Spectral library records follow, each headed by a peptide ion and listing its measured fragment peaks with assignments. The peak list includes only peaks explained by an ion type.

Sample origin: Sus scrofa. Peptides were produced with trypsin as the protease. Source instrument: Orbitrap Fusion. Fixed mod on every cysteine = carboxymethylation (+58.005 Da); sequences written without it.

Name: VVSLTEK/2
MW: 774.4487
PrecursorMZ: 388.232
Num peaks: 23
86.096 39 immonium L/I
129.102 54 y1-H2O
130.086 11 y1-NH3
147.113 23 y1
171.149 100 a2
173.128 20 internal SL-CO
199.144 19 b2
201.124 12 internal SL
203.103 3 internal TE-CO
213.087 3 internal TE-H2O
215.139 3 internal LT
231.097 7 internal TE
258.145 17 y2-H2O
276.156 17 y2
284.161 15 internal SLT-H2O
302.171 9 internal SLT
359.193 4 y3-H2O
377.203 34 y3
431.215 3 internal SLTE
490.287 8 y4
559.310 7 y5-H2O
577.319 76 y5
676.386 16 y6
Probability correct: 0.99

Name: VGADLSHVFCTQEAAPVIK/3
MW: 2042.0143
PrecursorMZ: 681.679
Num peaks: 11
157.097 33 b2
228.135 43 b3
260.198 24 y2
456.320 68 y4
527.357 30 y5
598.394 100 y6
727.437 80 y7
908.456 33 y16++
926.477 52 b9
972.476 69 y18++
1117.567 36 y10
Probability correct: 0.99

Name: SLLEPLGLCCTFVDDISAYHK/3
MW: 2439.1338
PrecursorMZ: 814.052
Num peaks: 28
173.128 70 a2
183.149 11 internal PL-CO
201.123 44 b2
211.144 7 internal PL
215.139 12 internal LE-CO
243.134 24 internal LE
268.167 8 internal PLG
284.171 13 y2
314.208 27 b3
415.254 7 a4
443.248 11 b4
447.235 7 y3
518.278 11 y4
542.265 8 internal PLGLC
605.304 25 y5
718.385 9 y6
833.416 21 y7
894.387 14 y15++
894.885 20 y15++ isotope
948.439 39 y8
999.454 100 y17++
1047.515 17 y9
1194.585 19 y10
1295.617 9 y11
1456.639 11 y12
1617.653 15 y13
1618.670 20 y13 isotope
1787.755 8 y15
Probability correct: 0.99